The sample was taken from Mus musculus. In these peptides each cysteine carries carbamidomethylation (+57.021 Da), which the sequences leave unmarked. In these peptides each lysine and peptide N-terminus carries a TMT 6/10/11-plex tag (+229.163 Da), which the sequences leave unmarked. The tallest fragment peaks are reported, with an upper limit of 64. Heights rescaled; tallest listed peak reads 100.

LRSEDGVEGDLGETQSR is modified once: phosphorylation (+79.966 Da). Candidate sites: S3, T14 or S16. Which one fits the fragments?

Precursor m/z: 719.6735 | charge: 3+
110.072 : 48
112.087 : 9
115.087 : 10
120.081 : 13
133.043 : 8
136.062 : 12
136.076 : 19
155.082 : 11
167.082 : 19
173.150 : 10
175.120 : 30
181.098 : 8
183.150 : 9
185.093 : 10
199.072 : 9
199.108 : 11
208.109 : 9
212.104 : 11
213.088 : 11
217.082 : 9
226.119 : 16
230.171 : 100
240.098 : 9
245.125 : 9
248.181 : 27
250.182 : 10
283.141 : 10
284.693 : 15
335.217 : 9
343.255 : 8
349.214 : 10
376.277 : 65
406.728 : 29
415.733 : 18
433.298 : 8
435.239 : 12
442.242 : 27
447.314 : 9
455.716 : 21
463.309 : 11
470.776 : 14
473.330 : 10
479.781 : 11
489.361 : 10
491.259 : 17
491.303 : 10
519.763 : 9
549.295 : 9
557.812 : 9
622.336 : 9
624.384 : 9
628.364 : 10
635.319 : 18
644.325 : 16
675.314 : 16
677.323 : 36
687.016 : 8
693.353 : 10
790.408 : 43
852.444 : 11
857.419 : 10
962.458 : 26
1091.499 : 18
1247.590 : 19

y6 at 677.323, y7 at 790.408 and y9 at 962.458: consistent with S3, not with T14. The site that agrees with y6 at 677.323, y7 at 790.408 and y9 at 962.458 is S3 and not S16. The modification is placed on S3, which gives LRS[+79.9663]EDGVEGDLGETQSR.

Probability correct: 99%
Marked peaks: 175.120 y1 +R, 491.259 y4 +TQS, 677.323 y6 +GE, 790.408 y7 +L, 962.458 y9 +GD, 1091.499 y10 +E, 1247.590 y12 +GV, 343.255 b1 +L, 250.182 b2^2 +R, 455.716 b5^2 +S[+79.9663]ED, 245.125 y2-NH3, 284.693 b3-H3PO4^2, 349.214 b4-H3PO4^2, 406.728 b5-H3PO4^2, 435.239 b6-H3PO4^2, 549.295 b8-H3PO4^2, 635.319 b10-H3PO4^2, 687.016 precursor-H3PO4^3, 112.087 imm. R-NH3, 230.171 intact tag